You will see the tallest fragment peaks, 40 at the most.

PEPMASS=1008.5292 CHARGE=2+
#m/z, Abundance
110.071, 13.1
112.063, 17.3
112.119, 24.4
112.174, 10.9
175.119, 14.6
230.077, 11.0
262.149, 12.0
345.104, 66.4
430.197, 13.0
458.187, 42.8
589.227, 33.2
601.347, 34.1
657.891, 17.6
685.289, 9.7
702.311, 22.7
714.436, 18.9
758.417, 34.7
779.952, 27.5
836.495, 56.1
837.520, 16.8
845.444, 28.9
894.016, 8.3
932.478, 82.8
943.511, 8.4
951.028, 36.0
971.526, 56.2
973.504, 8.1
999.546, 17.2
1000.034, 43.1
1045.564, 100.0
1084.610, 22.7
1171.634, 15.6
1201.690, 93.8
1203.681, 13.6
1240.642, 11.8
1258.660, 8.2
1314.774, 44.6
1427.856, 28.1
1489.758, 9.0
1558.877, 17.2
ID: NAGGKVTMDGRVNGGLNLSR (prob. 0.25) or IWNLSEN[+0.9840]STSGPTQLVLR (prob. 0.10) or IWNLSENSTSGPTQ[+0.9840]LVLR (prob. 0.05) or IWNLSENSTSGPTQLVLR picked at isotope +1 (prob. 0.05)
Neutral mass: 2015.044 Da
Peak labels for the leading candidate: 175.119 is y1; 262.149 is y2; 1240.642 is y12-NH3; 1489.758 is y14

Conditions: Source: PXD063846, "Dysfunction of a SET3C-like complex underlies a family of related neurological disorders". The sample was sourced from Mus musculus. The sample: strain: Flp-In T-REx 293; material: cells; genotype: TBLR1 knockout; treatment: bait: wild-type TBLR1-mCherry. Digestion enzyme: trypsin. Method used for fragmentation: HCD.